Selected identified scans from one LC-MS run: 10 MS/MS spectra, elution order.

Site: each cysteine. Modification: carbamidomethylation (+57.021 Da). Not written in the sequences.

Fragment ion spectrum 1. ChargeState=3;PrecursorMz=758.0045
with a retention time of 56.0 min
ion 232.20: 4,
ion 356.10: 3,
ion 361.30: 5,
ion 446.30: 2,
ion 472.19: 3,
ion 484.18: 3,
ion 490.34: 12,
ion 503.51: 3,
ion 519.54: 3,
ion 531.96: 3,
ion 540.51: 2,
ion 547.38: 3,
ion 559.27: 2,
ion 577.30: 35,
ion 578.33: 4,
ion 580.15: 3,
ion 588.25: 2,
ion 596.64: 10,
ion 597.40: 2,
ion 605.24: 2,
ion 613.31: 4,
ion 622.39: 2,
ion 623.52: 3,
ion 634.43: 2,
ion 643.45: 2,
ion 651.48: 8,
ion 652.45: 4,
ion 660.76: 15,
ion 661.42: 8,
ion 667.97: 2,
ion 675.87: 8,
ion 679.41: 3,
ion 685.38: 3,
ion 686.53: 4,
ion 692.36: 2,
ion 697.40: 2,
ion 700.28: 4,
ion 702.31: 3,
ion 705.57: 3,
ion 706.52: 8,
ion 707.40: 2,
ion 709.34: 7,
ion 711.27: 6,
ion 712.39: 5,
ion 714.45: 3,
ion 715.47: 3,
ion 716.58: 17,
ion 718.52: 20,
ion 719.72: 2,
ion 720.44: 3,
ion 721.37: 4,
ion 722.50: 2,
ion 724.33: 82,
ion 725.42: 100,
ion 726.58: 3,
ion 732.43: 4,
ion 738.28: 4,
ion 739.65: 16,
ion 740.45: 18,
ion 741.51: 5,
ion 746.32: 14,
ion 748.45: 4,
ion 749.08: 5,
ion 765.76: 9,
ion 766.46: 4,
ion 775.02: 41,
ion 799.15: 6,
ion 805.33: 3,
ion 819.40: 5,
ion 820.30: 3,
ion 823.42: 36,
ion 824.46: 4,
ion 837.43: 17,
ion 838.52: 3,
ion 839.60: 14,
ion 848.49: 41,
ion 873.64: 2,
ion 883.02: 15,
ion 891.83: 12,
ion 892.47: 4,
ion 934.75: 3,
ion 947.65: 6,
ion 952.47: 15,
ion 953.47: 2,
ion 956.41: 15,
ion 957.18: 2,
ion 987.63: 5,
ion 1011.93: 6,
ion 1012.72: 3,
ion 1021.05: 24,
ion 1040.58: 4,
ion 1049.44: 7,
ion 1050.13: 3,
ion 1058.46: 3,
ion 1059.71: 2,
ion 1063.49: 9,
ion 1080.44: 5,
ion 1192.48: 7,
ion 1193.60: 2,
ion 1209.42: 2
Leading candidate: VPSHEEASPEEQEVFSEEGR [0.99]
Peak assignments: b13++ 725.42; y6 724.33; b14++ 775.02; b15++ 848.49; y7 823.42; y5 577.30; b18++ 1021.05; y12++ 718.52; b8 837.43; b13-H2O++ 716.58; y8 952.47; b16-H2O++ 883.02; b17++ 956.41; b12++ or y11-H2O++ 660.76; b15-H2O++ 839.60; y4 490.34; b16++ 891.83; b10 1063.49; b19++ 1049.44; y9 1080.44; y3 361.30; b8-H2O 819.40; y5 isotope 578.33; y7 isotope 824.46; y2 232.20; b8 isotope 838.52; b6 679.41; b8-H2O isotope 820.30; y8 isotope 953.47; y5-H2O 559.27

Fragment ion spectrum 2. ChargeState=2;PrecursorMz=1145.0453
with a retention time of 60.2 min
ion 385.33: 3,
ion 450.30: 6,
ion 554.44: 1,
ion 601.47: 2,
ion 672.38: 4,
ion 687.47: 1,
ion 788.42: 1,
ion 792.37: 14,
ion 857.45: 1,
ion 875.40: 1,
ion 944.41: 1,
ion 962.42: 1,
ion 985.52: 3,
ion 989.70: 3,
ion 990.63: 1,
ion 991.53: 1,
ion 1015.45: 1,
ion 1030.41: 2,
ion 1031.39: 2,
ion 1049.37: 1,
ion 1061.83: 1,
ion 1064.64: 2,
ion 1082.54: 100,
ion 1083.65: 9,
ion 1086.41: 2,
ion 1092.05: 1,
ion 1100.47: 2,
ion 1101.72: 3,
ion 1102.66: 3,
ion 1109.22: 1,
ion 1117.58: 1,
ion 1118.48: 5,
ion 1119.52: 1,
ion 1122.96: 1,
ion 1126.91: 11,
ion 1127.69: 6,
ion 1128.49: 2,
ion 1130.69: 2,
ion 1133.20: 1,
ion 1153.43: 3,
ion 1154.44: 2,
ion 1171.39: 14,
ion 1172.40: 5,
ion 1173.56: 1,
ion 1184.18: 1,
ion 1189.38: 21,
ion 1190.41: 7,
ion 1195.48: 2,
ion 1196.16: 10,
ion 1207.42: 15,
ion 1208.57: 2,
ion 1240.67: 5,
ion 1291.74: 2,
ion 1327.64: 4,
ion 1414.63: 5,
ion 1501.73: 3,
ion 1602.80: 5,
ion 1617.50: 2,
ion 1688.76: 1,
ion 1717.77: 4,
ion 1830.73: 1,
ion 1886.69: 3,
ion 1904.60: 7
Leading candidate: SGVNTLDTSSSSAPPSEASEPLR [0.99]
Peak assignments: y10 1082.54; b13 1207.42; y10 isotope 1083.65; y12 1240.67; y14 1414.63; y16 1602.80; b12-H2O 1118.48; y13 1327.64; y6 672.38; y17 1717.77; y3 385.33; y15 1501.73; y9 985.52; y22++ 1101.72; b20-H2O 1886.69; b13 isotope 1208.57; b18 1688.76; b8 788.42; b9-H2O 857.45; b9 875.40; b10 962.42; b10-H2O 944.41

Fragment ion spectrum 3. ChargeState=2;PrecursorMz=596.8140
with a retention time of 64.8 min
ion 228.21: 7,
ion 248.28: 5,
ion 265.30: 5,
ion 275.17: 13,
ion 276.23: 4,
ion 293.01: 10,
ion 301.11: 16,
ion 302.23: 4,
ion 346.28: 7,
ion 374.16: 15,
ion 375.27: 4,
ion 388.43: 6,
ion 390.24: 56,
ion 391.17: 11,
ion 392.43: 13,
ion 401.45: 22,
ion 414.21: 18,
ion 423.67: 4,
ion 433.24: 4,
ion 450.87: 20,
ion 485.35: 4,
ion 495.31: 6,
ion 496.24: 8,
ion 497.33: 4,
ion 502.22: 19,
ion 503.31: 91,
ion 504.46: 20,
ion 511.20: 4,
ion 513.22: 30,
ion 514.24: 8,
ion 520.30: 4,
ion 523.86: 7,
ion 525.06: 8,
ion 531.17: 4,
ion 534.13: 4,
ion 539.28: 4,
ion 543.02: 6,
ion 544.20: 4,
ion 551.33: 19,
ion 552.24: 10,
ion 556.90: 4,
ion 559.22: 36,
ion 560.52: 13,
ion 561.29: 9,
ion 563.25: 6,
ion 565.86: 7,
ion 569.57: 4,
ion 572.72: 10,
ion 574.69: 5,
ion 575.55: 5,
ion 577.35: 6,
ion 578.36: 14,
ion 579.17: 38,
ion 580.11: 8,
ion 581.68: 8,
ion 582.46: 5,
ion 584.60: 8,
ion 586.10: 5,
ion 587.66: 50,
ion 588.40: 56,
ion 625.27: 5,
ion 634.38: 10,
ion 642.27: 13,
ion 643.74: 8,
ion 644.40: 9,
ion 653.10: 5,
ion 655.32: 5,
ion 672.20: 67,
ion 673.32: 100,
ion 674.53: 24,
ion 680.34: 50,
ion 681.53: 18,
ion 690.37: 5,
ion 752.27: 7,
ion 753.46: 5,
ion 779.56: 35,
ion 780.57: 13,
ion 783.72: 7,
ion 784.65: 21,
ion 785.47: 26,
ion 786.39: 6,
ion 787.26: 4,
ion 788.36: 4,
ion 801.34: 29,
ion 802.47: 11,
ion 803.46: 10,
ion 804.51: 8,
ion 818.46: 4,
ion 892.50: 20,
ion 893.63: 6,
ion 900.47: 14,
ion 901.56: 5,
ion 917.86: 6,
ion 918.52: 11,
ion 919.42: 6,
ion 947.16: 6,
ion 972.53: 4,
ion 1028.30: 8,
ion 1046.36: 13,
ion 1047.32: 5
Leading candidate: DGQLVEYIQK [0.99]
Peak assignments: y6++ 390.24; y5 680.34; parent-H2O++ 587.66; y6 779.56; b5 513.22; y7 892.50; y4 551.33; y5 isotope 681.53; b4 414.21; b3 301.11; b8-H2O 900.47; b9 1046.36; b6 642.27; y6 isotope 780.57; y2 275.17; b8 918.52; b5 isotope 514.24; b5-NH3 496.24; y7 isotope 893.63; b5-H2O 495.31; b8 isotope 919.42; b9 isotope 1047.32; b6-NH3 625.27

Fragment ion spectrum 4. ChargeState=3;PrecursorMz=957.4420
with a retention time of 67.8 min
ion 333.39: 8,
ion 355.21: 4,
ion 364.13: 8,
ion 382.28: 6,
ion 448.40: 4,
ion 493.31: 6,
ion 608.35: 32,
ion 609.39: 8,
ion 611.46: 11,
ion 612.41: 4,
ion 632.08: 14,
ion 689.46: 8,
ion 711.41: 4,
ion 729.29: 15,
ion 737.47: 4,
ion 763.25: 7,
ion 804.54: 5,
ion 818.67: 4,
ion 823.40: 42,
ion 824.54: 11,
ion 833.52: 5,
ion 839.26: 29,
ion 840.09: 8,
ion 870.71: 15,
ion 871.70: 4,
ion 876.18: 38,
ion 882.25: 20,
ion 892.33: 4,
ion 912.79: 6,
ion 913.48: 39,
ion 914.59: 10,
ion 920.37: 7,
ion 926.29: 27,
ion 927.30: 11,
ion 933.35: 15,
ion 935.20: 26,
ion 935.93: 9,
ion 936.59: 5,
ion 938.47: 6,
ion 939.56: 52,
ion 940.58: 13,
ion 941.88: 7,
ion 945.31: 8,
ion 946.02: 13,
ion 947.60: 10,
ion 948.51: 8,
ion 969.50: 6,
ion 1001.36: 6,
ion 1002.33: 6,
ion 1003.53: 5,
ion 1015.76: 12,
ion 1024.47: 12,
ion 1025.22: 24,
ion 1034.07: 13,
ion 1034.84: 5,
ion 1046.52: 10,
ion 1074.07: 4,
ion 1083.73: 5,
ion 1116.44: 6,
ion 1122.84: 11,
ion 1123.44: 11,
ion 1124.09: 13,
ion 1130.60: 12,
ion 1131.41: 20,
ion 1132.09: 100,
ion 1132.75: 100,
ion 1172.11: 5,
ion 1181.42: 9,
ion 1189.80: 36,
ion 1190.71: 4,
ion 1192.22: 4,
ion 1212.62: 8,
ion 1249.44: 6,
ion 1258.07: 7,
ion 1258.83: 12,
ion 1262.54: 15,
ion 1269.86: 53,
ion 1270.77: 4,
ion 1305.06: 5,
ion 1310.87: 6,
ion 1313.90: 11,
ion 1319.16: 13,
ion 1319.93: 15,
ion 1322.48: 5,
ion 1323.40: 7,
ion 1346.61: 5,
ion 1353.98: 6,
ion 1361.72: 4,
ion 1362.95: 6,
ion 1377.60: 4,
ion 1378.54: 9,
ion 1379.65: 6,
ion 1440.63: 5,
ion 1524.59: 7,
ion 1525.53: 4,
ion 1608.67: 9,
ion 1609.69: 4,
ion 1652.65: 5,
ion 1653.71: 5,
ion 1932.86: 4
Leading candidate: LIEHDPVEGNLEFDSTNHPDYDVSK [0.99]
Peak assignments: y20++ 1132.09; b22++ 1269.86; y7 823.40; y23-H2O+++ 876.18; y21++ 1189.80; b5 608.35; y22+++ or b15-H2O++ 839.26; y23+++ 882.25; y11 1262.54; b8 933.35; y11++ 632.08; b23++ 1319.16; y18++ 1034.07; b20++ 1130.60; b18++ 1024.47; y5 611.46; y7 isotope 824.54; b14 1608.67; y6++ 364.13; y12++ 689.46; y3 333.39; y22++ 1258.07; y13 1524.59; b4 493.31; y17++ 969.50; b7 804.54; b12 1346.61; y23++ 1322.48; y19++ 1083.73; b14 isotope 1609.69; y13 isotope 1525.53; y12 1377.60; y4 448.40; y5 isotope 612.41

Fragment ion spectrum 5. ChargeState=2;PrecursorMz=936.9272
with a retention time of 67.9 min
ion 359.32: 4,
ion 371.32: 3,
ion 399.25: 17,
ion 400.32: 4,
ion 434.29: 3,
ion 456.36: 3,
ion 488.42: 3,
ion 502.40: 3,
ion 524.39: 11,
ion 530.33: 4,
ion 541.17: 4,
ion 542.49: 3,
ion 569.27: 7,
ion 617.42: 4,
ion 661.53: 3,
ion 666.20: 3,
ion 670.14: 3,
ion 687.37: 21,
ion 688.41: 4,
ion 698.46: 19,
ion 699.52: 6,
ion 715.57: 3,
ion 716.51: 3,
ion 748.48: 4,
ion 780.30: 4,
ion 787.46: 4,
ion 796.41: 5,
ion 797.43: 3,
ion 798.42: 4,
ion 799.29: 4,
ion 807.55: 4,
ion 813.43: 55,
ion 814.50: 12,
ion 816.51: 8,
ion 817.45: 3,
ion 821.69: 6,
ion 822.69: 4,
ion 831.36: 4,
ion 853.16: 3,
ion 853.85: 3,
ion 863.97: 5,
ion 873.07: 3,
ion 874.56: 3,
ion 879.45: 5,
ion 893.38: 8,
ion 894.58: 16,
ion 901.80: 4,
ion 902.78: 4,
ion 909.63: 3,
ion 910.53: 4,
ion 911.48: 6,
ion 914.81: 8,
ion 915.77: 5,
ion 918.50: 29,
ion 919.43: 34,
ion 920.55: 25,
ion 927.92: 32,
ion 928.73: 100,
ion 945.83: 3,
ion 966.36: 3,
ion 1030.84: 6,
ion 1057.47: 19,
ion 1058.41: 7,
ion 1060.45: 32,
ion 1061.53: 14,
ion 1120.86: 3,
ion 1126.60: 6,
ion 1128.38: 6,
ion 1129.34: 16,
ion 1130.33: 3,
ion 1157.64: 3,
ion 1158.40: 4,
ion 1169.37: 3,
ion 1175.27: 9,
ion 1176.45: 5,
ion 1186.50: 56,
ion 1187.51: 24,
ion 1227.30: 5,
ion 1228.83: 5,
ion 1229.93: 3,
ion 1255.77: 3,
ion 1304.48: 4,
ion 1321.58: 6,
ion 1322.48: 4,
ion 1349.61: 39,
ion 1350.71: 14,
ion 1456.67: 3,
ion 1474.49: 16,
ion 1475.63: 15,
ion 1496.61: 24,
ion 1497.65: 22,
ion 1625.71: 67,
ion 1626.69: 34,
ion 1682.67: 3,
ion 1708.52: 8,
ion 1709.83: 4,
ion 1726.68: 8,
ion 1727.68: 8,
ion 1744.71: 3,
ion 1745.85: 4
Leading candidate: RIEGIEDDEEYFETK [0.99]
Peak assignments: b13 1625.71; b10 1186.50; b7 813.43; b11 1349.61; b13 isotope 1626.69; parent-H2O++ 927.92; y8 1060.45; b12 1496.61; b10 isotope 1187.51; b12 isotope 1497.65; y5 687.37; b9 1057.47; b6 698.46; b3 399.25; y12 1474.49; y12 isotope 1475.63; b11 isotope 1350.71; y8 isotope 1061.53; b7 isotope 814.50; y4 524.39; b14 isotope 1727.68; y6 816.51; b14 1726.68; b9 isotope 1058.41; b5 569.27; b6 isotope 699.52; a11 1321.58; b8-NH3 911.48; b7-NH3 796.41; b14-NH3 1709.83; y5 isotope 688.41; y10 1304.48; b3 isotope 400.32; b8-H2O 910.53; y6-H2O 798.42; y12-H2O 1456.67; y6 isotope 817.45; b4 456.36; a3 371.32

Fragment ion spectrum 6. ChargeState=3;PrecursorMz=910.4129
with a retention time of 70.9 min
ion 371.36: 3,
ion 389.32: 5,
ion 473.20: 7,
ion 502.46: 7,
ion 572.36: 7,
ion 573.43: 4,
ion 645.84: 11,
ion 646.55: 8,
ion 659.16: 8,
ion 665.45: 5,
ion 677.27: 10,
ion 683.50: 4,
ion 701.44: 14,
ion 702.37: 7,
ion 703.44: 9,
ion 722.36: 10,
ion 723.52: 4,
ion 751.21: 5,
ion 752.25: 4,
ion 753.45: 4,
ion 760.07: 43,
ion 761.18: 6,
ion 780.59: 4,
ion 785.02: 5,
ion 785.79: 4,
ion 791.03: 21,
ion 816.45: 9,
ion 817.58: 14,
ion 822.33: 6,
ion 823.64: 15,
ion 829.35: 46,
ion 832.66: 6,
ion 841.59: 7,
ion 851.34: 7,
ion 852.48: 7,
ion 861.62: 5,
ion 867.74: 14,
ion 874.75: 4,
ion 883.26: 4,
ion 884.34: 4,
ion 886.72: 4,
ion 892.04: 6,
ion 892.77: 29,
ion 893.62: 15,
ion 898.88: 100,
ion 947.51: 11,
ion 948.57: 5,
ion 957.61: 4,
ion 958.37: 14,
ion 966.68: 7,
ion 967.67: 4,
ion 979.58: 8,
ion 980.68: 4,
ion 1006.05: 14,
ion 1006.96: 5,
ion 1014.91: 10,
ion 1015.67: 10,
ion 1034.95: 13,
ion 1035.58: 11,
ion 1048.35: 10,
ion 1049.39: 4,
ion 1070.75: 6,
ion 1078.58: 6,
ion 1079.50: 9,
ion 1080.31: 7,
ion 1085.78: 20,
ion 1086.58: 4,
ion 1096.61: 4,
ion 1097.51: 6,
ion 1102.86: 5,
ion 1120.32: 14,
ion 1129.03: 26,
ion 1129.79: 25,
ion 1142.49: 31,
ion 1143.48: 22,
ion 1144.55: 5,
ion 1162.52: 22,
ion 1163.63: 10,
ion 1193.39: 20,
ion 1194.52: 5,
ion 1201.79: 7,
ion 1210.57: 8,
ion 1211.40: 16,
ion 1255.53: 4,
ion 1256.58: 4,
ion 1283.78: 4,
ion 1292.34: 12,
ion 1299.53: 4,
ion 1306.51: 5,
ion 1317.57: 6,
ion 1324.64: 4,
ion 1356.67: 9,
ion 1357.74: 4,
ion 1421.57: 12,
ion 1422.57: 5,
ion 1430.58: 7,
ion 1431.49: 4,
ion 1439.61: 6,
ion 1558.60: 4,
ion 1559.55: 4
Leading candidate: EDDLSTHQGLDLDKNTMDEVYYK [0.99]
Peak assignments: y21+++ 829.35; y12++ 760.07; y19++ or b20++ 1129.03; y9 1162.52; y20+++ 791.03; y18++ 1085.78; b11 1211.40; b18-H2O++ 1006.05; b20-H2O++ or y19-H2O++ 1120.32; y22+++ 867.74; y13++ 817.58; y5 701.44; y17++ 1034.95; b13-H2O 1421.57; b22++ 1292.34; y7 947.51; y10++ 645.84; y8 1048.35; y9 isotope 1163.63; b18++ 1014.91; b18+++ 677.27; y6 816.45; y11++ 703.44; b19++ or b10-NH3 1079.50; b21++ 1210.57; b15++ 841.59; y4 572.36; y16++ 966.68; y5 isotope 702.37; b13 1439.61; b10-H2O 1078.58; b16++ 892.04; b13-H2O isotope 1422.57; y7 isotope 948.57; b12 1324.64; b10 1096.61; y8 isotope 1049.39

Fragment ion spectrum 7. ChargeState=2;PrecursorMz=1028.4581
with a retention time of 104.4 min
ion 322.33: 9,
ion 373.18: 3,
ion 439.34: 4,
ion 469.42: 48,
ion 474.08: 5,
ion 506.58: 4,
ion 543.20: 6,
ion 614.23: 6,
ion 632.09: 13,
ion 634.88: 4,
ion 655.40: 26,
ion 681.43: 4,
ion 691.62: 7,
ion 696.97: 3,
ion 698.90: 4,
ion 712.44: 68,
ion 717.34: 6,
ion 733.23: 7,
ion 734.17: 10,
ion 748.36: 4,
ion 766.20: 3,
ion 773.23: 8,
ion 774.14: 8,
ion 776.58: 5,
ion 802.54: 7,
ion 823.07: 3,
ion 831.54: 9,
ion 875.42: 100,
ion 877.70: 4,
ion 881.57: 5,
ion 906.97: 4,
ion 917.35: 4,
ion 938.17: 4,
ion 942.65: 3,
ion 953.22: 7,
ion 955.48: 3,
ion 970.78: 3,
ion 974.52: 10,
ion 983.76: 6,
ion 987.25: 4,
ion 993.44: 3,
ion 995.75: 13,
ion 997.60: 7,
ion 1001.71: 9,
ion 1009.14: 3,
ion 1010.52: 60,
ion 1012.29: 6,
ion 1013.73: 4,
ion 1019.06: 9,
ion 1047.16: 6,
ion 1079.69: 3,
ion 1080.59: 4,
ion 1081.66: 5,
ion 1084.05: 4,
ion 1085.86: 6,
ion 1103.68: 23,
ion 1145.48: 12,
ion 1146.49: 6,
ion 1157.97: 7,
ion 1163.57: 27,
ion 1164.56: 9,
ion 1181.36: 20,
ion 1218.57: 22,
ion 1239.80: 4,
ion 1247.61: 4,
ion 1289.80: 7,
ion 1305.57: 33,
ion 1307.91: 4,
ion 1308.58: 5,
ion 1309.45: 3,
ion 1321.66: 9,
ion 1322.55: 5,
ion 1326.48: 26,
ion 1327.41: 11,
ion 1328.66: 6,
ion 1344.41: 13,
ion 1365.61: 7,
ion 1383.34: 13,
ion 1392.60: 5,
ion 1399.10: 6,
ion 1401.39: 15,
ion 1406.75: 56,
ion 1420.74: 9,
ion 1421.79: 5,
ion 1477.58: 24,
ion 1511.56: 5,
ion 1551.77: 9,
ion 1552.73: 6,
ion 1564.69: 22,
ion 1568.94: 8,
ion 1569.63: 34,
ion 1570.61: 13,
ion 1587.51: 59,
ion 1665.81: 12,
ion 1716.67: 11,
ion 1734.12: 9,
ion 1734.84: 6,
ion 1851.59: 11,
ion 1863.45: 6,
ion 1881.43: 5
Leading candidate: EFNTSATSDEVYGWFFR [0.99]
Peak assignments: y6 875.42; y5 712.44; b14 1587.51; y11 1406.75; y3 469.42; b14-H2O 1569.63; y10 1305.57; b11-H2O 1163.57; y4 655.40; b12-H2O 1326.48; y12 1477.58; y8 1103.68; y13 1564.69; y9 1218.57; b11 1181.36; b13 1401.39; b6-H2O 632.09; b12 1344.41; y14 1665.81; b15-H2O 1716.67; b12-H2O isotope 1327.41; y7 974.52; b7-NH3 734.17; y2 322.33; b7-H2O 733.23; b9 953.22; b15 1734.84; b4-H2O 474.08; b3-H2O 373.18

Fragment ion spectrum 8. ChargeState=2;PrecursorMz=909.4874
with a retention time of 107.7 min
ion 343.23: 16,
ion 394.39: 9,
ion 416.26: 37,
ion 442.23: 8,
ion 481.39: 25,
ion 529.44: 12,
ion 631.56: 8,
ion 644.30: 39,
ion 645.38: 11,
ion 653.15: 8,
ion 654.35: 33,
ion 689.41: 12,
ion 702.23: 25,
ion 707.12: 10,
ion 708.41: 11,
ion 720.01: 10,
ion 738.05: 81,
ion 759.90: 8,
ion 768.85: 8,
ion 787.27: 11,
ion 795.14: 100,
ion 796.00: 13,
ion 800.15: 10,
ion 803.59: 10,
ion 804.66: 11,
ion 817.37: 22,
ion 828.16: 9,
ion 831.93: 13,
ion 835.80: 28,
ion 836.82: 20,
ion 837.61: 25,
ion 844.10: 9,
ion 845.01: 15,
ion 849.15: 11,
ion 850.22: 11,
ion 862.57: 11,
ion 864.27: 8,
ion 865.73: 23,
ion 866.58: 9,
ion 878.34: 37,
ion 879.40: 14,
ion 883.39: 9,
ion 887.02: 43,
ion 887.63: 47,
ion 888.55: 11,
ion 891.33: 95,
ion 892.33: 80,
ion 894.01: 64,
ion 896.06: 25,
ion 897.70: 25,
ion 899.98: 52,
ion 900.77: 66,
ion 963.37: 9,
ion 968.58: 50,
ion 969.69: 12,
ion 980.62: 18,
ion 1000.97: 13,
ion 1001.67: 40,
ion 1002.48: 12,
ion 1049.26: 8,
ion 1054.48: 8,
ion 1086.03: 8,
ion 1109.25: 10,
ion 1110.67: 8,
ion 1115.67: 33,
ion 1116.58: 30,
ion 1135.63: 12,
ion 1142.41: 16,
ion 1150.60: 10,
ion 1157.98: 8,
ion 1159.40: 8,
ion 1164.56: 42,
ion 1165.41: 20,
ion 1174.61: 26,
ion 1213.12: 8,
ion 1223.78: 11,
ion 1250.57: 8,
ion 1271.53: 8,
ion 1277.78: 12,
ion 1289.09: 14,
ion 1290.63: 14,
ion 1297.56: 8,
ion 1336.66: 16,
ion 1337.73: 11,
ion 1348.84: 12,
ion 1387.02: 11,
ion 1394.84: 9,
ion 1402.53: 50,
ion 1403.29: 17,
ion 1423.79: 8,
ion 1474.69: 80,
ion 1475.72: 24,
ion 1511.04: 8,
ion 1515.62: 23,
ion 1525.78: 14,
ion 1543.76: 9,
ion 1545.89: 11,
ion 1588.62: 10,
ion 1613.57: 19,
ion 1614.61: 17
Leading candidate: VQLEALYDELDILQR [0.99]
Peak assignments: parent-H2O++ 900.77; y9 1164.56; y8 1001.67; y5 644.30; y3 416.26; b6 654.35; b10 1174.61; b7 817.37; y9 isotope 1165.41; y4 529.44; y10 1277.78; y8 isotope 1002.48; y5 isotope 645.38; b11-H2O 1271.53; a4 442.23

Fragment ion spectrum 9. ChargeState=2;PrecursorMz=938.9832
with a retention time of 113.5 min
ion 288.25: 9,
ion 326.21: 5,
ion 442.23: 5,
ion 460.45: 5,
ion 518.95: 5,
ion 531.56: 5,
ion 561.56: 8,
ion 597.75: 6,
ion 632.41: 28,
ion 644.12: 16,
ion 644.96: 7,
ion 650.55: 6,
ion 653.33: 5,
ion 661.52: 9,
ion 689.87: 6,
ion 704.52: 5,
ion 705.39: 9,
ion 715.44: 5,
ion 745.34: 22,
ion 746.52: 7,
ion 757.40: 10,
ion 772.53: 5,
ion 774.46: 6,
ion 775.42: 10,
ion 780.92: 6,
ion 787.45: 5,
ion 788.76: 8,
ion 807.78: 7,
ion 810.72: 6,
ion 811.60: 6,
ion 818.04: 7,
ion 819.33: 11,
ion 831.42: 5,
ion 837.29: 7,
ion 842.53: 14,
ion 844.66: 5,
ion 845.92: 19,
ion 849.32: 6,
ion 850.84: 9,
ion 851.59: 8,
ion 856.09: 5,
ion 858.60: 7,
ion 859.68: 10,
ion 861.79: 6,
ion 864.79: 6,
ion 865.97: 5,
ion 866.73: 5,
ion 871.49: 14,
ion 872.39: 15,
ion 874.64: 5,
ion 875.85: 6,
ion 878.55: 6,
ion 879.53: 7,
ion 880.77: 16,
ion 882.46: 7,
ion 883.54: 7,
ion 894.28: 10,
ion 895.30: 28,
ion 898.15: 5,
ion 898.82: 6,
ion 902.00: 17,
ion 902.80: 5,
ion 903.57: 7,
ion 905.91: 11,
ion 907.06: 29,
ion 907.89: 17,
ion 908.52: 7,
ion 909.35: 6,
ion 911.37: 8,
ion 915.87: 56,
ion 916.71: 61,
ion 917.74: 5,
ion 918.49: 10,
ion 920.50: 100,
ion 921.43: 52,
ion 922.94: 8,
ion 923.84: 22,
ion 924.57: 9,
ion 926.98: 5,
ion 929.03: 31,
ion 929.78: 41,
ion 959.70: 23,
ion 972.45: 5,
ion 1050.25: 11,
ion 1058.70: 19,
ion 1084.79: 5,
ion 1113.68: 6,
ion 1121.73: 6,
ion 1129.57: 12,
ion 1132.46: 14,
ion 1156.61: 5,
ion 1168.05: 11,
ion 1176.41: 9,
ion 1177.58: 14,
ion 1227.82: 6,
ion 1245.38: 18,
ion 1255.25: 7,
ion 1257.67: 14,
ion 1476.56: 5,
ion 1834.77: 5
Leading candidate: DAFTGQQAVDVICAIIR [0.99]
Peak assignments: parent-H2O++ 929.78; y5 632.41; y8 959.70; y6 745.34; y9 1058.70; y15++ 845.92; b12 1245.38; y16-H2O++ 872.39; y11 1257.67; b11 1132.46; y10 1129.57; b8 819.33; b9 918.49; y2 288.25; y6 isotope 746.52; y7 844.66; b14 1476.56; y14++ 772.53

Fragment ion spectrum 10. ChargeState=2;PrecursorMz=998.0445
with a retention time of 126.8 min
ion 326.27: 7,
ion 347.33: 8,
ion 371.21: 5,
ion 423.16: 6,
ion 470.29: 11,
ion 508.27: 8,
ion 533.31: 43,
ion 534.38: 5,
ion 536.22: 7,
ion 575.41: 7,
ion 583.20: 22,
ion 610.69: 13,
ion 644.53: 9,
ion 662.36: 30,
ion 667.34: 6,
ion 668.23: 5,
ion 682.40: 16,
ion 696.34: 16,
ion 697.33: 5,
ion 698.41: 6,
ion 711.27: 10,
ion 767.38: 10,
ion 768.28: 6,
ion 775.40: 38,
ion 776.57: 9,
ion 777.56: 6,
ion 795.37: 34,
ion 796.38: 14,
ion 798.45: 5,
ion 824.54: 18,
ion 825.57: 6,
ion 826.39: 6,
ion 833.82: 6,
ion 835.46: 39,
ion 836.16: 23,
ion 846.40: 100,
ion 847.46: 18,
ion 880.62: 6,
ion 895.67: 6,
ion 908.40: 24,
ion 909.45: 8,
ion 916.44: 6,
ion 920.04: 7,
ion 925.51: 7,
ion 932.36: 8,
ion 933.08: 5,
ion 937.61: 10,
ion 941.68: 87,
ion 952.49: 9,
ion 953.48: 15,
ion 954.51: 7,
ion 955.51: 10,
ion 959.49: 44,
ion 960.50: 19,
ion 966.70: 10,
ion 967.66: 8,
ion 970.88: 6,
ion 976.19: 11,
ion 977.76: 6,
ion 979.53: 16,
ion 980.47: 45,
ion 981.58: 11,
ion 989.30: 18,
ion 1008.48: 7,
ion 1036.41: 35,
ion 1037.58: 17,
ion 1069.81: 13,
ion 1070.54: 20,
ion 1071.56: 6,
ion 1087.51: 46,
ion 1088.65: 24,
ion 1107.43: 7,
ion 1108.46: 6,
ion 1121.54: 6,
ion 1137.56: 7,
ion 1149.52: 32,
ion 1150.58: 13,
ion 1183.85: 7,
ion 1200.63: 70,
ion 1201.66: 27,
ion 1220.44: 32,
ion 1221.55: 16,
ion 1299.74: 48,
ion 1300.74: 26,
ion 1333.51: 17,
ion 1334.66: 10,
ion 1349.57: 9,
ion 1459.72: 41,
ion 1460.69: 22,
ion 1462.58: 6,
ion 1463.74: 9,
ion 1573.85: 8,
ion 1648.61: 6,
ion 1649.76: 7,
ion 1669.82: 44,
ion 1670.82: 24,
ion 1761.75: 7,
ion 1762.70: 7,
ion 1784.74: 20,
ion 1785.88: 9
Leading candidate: IPDPLCVIQIALEGEISK [0.99]
Peak assignments: y8 846.40; y17++ 941.68; y11 1200.63; y12 1299.74; y10 1087.51; y9 959.49; y15 1669.82; y5 533.31; y13 1459.72; y15++ 835.46; y7 775.40; b9 1036.41; b7 795.37; b10 1149.52; y6 662.36; y11 isotope 1201.66; y12 isotope 1300.74; y10 isotope 1088.65; y15 isotope 1670.82; b8 908.40; y13 isotope 1460.69; y10-NH3 1070.54; y9 isotope 960.50; y8 isotope 847.46; parent-H2O++ 989.30; b9 isotope 1037.58; b6 696.34; b7 isotope 796.38; b10 isotope 1150.58; a7 767.38; y7 isotope 776.57; b8 isotope 909.45; a5 508.27; y3 347.33; b16 1761.75; b3 326.27; a9 1008.48; b16 isotope 1762.70; b5 536.22; b4 423.16; a10 1121.54; y10-NH3 isotope 1071.56; y15-H2O++ 826.39; b6 isotope 697.33; y5 isotope 534.38

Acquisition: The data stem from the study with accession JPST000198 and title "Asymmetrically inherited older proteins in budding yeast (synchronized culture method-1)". Sample source (organism): Saccharomyces cerevisiae. The study looks for older proteins that are asymmetrically kept by budding yeast mother cells during division. Cells were synchronized in G1 with alpha-factor mating pheromone, then grown through one cycle while newly made proteins were labelled with a stable isotope amino acid. Mother and daughter cells were then separated and analysed in three datasets, each split into fractions. Experimental condition: material: daughter cells; treatment: alpha-factor synchronization; time: one cell cycle after G1 release; fraction: fraction 2. The proteins were cleaved with trypsin. Which instrument? LTQ Orbitrap. MS2 resolution: low (0.5 m/z tolerance).